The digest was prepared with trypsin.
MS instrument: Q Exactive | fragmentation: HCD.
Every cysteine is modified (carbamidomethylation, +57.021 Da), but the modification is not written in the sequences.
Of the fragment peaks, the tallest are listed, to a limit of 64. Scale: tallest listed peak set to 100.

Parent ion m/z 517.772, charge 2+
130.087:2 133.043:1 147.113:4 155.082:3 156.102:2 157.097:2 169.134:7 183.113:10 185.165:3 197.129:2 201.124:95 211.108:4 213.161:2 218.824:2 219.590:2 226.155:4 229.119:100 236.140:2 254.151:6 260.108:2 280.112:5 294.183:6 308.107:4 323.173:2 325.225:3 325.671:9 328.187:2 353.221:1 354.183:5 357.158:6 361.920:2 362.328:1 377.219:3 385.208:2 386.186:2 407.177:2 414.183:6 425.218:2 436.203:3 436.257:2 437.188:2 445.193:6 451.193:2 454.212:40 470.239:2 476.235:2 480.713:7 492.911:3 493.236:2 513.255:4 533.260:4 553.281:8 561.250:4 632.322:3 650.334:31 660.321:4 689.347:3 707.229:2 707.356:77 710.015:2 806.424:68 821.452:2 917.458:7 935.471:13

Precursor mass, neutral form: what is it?
Neutral mass = 2 × (m/z − 1.00728) = 1033.529 Da.

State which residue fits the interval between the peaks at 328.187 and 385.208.
That is a gap of 57.021, so it matches glycine (G) (residue mass 57.021).

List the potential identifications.
VEVGPVCFK
ID confidence: firm, 99%

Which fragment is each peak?
y1+ (147.113), y2+ (294.183), y3+ (454.212), y4+ (553.281), y5+ (650.334), y5++ (325.671), y6+ (707.356), y6++ (354.183), y7+ (806.424), y8+ (935.471), b2+ (229.119), b3+ (328.187), b4+ (385.208), y1-NH3+ (130.087), y3-H2O+ (436.203), y3-NH3+ (437.188), y8-H2O+ (917.458), b2-H2O+ (211.108), a2+ (201.124), int. GP (155.082), int. VG (157.097), int. PV-CO (169.134), int. PV (197.129), int. VGP (254.151), int. VC (260.108), int. CF-CO (280.112), int. CF (308.107), int. VGPV (353.221), int. PVC (357.158), int. VCF (407.177), int. GPVC (414.183), immonium C(cam) (133.043)

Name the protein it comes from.
Collagen alpha-2(I) chain (Col1a2, Q01149), residues 1364 to 1372.

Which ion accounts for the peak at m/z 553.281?
It is y4+ at m/z 553.281: the last 4 residues (VCFK), charge 1+.